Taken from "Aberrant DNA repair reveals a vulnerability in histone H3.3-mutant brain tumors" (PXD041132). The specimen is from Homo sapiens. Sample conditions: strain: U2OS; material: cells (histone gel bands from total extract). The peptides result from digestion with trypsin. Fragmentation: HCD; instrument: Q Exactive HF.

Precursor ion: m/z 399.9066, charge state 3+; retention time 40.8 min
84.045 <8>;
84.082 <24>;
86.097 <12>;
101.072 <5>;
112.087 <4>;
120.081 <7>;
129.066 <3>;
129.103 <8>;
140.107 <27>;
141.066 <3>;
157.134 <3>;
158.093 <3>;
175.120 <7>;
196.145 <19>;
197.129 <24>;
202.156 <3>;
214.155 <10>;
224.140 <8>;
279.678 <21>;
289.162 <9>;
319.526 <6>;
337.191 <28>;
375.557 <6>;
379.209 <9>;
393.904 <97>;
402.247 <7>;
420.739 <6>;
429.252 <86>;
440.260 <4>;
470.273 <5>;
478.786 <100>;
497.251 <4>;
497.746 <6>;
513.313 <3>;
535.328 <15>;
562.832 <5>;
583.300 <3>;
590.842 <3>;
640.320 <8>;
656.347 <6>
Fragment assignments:
175.120,y1 +R
289.162,y3 +GG
402.247,y4 +L
279.678,y5^2+ +R
337.191,y6^2+ +D
429.252,y7^2+ +K[Propionyl]
478.786,y8^2+ +V
319.526,y8^3+
535.328,y9^2+ +L
158.093,y1-17
656.347,y6-17
420.739,y7-17^2+
470.273,y8-17^2+
224.140,b2-18
101.072,a1
214.155,a2
393.904,parent-18^3+
84.045,imm. Q-17
86.097,imm. L/I
112.087,imm. R-17
Possible peptides:
#1 QLVK[Propionyl]DRLGGR (prob. 90%)
Modifications: propionylation on K4
Formula: C51H92N18O15
Theoretical neutral mass: 1196.6990 Da
Precursor error: -0.8 ppm
Share of listed intensity explained: 72%
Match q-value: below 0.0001
Neutral mass: 1196.698 Da